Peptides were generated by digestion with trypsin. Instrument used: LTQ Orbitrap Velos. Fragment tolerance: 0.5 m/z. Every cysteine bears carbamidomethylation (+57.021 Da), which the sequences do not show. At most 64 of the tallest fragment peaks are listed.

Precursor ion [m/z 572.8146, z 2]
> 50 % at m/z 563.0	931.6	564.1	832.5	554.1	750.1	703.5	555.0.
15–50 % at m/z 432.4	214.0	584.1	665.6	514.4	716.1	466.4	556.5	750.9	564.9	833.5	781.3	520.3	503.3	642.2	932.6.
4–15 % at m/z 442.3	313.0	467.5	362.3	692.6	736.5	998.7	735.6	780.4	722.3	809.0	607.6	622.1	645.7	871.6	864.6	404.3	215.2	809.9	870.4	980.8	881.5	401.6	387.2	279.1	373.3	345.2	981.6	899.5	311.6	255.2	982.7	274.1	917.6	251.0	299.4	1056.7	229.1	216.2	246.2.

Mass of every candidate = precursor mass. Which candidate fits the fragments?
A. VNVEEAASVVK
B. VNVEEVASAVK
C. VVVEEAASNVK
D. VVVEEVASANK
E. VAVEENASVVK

(A)
b and y ion matches: 14 for A, 11 for B, 4 for C, 2 for D and 8 for E.

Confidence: near certain
What each peak is: {"214.0": "b2", "229.1": "y2-NH3", "246.2": "y2", "313.0": "b3", "345.2": "y3", "432.4": "y4", "442.3": "b4", "466.4": "y9++", "503.3": "y5", "556.5": "y6-H2O", "642.2": "b6", "703.5": "y7", "832.5": "y8", "833.5": "y8 isotope", "881.5": "b9-H2O", "899.5": "b9", "931.6": "y9", "932.6": "y9 isotope", "998.7": "b10"}